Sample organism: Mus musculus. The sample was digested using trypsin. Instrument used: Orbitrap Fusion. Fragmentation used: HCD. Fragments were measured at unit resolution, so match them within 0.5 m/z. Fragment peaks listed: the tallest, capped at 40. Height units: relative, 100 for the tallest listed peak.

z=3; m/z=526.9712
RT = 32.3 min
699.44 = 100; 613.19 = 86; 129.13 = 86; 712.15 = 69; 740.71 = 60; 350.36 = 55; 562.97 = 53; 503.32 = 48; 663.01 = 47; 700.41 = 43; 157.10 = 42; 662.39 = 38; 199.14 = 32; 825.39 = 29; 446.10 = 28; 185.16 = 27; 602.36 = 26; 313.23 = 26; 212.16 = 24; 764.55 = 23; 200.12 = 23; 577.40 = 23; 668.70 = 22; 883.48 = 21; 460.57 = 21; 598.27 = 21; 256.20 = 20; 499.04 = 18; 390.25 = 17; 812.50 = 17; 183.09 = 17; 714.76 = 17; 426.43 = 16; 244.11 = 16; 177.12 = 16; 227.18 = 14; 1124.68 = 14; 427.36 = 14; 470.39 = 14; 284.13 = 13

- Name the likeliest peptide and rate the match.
  GVSPNPSKIPVLSQR
Conf.: confident
Also possible: none close

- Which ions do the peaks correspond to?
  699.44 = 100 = y6+; 613.19 = 86 = none; 129.13 = 86 = a2+; 712.15 = 69 = y13++; 740.71 = 60 = none; 350.36 = 55 = y6++; 562.97 = 53 = y10++; 503.32 = 48 = y4+; 663.01 = 47 = none; 700.41 = 43 = y6+ isotope; 157.10 = 42 = b2+; 662.39 = 38 = none; 199.14 = 32 = none; 825.39 = 29 = none; 446.10 = 28 = y12+++; 185.16 = 27 = none; 602.36 = 26 = y5+; 313.23 = 26 = a4+; 212.16 = 24 = none; 764.55 = 23 = none; 200.12 = 23 = none; 577.40 = 23 = none; 668.70 = 22 = y12++; 883.48 = 21 = none; 460.57 = 21 = none; 598.27 = 21 = none; 256.20 = 20 = none; 499.04 = 18 = none; 390.25 = 17 = y3+; 812.50 = 17 = y7+; 183.09 = 17 = none; 714.76 = 17 = none; 426.43 = 16 = none; 244.11 = 16 = b3+; 177.12 = 16 = none; 227.18 = 14 = none; 1124.68 = 14 = y10+; 427.36 = 14 = none; 470.39 = 14 = none; 284.13 = 13 = none